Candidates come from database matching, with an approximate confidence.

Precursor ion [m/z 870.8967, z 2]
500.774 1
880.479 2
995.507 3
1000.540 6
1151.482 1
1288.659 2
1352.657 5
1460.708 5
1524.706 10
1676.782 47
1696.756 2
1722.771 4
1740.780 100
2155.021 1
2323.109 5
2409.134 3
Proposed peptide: TDGDIEDDRLAAM[Oxidation]FR
P(correct): 90%
Share of listed intensity explained: 64%; Bond coverage: 4 of 14; Organism: Mus musculus; Measured neutral mass: 1739.779 Da
Assignments:
880.479  y(7)
995.507  y(8)
1352.657  y(11)
1524.706  y(13)
1288.659  y(11)-CH4SO
1460.708  y(13)-CH4SO
1740.780  prec

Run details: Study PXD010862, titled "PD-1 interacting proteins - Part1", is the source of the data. Sampled organism(s): Mus musculus. Sample conditions: material: CD4+ effector T cells; extract: Strep-Tactin affinity purification of PD-1 complexes. Enzyme used for proteolysis: trypsin. Instrument used: Orbitrap Fusion Lumos. Fragments with a clear isotope pattern were recalculated as singly charged ions.